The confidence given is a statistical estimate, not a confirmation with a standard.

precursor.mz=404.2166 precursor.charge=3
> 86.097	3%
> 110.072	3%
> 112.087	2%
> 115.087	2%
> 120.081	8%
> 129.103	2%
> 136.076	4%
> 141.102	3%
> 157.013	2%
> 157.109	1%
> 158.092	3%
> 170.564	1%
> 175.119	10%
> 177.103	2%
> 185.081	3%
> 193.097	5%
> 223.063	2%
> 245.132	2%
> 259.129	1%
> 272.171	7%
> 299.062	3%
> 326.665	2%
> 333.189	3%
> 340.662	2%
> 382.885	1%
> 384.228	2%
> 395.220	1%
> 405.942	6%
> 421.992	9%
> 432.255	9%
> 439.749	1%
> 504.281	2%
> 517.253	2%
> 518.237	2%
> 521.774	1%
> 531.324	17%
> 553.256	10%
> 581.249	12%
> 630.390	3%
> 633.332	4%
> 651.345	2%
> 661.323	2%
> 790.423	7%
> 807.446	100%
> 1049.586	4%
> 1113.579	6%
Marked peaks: y1 (175.119), y3 (333.189), y4 (432.255), y5 (531.324), y6 (630.390), y7²⁺ (384.228), y9²⁺ (521.774), y10 (1113.579), b5 (581.249), b6²⁺ (340.662), y1-H2O (157.109), y1-NH3 (158.092), y8-NH3²⁺ (439.749), y10-CH4SO (1049.586), b5-CH4SO (517.253), a2 (141.102), a5 (553.256), p-CH4SO³⁺ (382.885), imm. H (110.072), imm. R-NH3 (112.087)
Top candidate: PAM(ox)QHVVVTGR, secure
Modified residues: oxidation on M3
Monoisotopic mass: 1209.6288 Da
Error: -0.7 ppm
Explained intensity: 34%
Bond coverage: 8 of 10
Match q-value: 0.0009
Order taken from the database: M3-Q4, T9-G10

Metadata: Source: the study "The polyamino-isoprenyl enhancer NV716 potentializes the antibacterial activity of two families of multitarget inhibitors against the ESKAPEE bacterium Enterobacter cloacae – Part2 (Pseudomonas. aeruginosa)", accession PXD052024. Source organism: Pseudomonas aeruginosa BWHPSA046. The sample: strain: PAO1; material: total cell lysate; extract: streptavidin enrichment of desthiobiotin-clicked proteins. The proteins had been digested by trypsin. What were the spectra measured on? Q Exactive Plus. The software merged each recognised isotope cluster into one peak at charge 1.